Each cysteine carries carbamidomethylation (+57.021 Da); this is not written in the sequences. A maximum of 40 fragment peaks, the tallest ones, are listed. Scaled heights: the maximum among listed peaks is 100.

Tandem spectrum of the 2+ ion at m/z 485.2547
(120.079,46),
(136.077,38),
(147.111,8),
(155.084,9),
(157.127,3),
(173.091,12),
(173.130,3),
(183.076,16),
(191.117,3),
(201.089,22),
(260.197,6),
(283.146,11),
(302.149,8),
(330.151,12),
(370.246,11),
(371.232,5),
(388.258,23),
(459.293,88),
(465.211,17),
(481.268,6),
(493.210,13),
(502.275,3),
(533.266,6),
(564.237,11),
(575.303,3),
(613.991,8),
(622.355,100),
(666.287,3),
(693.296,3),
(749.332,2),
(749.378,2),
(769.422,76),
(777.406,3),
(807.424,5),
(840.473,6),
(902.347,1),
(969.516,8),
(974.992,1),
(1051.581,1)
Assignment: EAFYAQLK (prob. 0.99)
Elemental formula: C46H68N10O13; Mass error: -1.9 ppm; Matched intensity: 83%; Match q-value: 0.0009; Observed mass: 968.495 Da
Assignments: immonium F 120.08, immonium Y 136.08, y1 147.11, a2 173.09, b2-H2O 183.08, b2 201.09, y2 260.20, b3-H2O 330.15, y3-H2O 370.25, y3-NH3 371.23, y3 388.26, y4 459.29, b4-H2O 493.21, b5-H2O 564.24, y5 622.36, b6-NH3 693.30, y6 769.42, y7 840.47

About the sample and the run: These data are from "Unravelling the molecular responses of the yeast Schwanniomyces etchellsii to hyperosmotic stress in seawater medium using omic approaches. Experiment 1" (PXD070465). Sample conditions: organism: Schwanniomyces etchellsii; strain: CECT 11406; material: yeast cells. Digestion was done with trypsin. The mass spectrometer used for acquisition was TripleTOF 6600+.